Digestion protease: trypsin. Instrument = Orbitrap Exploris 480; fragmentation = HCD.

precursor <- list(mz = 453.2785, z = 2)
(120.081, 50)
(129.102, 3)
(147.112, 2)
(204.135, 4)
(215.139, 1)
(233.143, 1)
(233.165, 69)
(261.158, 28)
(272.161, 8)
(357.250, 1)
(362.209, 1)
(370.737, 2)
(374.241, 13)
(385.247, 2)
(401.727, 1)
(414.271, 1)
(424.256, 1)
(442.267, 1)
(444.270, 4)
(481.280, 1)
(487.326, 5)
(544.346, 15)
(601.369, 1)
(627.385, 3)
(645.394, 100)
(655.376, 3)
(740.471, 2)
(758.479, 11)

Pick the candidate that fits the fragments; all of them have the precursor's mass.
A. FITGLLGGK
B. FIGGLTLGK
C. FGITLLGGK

Best fit: A
The b and y ion matches total 9 for A, 5 for B and 7 for C.

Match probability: 0.99
What each peak is:
645.394 b6
233.165 a2
120.081 imm F
261.158 b2
544.346 y6
374.241 y4
758.479 y8
272.161 int. ITG
487.326 y5
444.270 precursor-H2O(2+)
204.135 y2
627.385 b6-H2O
129.102 y1-H2O
740.471 y8-H2O
370.737 y8-H2O(2+)
147.112 y1
385.247 int. ITGL
215.139 int. IT
362.209 b3